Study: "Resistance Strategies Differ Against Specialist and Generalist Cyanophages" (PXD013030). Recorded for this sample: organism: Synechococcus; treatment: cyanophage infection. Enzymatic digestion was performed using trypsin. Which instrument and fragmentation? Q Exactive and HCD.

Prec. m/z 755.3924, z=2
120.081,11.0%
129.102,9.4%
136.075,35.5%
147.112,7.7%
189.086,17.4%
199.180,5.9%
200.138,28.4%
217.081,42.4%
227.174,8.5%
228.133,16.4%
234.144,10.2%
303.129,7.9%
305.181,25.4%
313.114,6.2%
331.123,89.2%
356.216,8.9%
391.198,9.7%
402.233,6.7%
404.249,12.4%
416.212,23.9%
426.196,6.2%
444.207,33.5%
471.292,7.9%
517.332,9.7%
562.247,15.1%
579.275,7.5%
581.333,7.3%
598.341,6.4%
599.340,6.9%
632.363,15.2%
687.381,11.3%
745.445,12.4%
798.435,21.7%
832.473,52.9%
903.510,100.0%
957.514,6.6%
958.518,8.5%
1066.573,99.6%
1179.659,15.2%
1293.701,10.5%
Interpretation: SENLYASIDLVASK [99%]
Modified residues: none; Calculated mass: 1508.7722 Da; Bond coverage: 12 of 13; Order taken from the database: S1-E2
Matched peaks: 147.112 y1 +K; 234.144 y2 +S; 305.181 y3 +A; 404.249 y4 +V; 517.332 y5 +L; 632.363 y6 +D; 745.445 y7 +I; 832.473 y8 +S; 903.510 y9 +A; 1066.573 y10 +Y; 1179.659 y11 +L; 1293.701 y12 +N; 217.081 b2 +SE; 331.123 b3 +N; 444.207 b4 +L; 129.102 y1-H2O; 313.114 b3-H2O; 426.196 b4-H2O; 189.086 a2; 303.129 a3; 416.212 a4; 200.138 internal NL-CO; 228.133 internal NL; 391.198 internal NLY; 136.075 immonium Y